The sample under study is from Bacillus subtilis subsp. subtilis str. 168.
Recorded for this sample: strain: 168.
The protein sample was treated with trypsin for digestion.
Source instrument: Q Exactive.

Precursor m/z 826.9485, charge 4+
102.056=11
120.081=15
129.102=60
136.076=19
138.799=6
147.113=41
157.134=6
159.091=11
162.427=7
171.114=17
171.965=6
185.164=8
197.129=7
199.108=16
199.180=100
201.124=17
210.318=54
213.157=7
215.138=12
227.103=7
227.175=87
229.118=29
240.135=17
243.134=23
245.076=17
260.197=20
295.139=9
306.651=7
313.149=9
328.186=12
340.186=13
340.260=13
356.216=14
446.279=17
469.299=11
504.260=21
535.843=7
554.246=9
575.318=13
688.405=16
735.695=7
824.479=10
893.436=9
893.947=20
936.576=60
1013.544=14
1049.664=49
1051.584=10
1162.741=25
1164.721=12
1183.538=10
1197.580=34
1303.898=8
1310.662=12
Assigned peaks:
147.113 → y1 +K
260.197 → y2 +L
446.279 → y3 +W
575.318 → y4 +E
688.405 → y5 +I
1197.580 → y9
1310.662 → y10 +L
893.436 → y14 2+
227.175 → b2 +LL
340.260 → b3 +L
469.299 → b4 +E
936.576 → b8
1049.664 → b9 +L
1162.741 → b10 +L
129.102 → y1-H2O
199.180 → a2
171.114 → internal PT-CO
199.108 → internal PT
201.124 → internal LD-CO
215.138 → internal LE-CO
227.103 → internal PE
229.118 → internal LD
243.134 → internal LE
245.076 → internal DE
295.139 → internal PTN-H2O
313.149 → internal PTN
340.186 → internal PEI
356.216 → internal LLE
102.056 → Imm-E
136.076 → Imm-Y
159.091 → Imm-W
Possible sequences: {"LLLEKPEILLLDEPTNYLDEQHIEWLK": "99%"}
PTMs: none; Theoretical neutral mass: 3303.7642 Da; Mass error: +0.2 ppm; Cleavages seen: 14 of 26; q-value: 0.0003; Protein: Uncharacterized ABC transporter ATP-binding protein YfmM (yfmM, O34512); Location: 176-202; Neutral mass: 3303.765 Da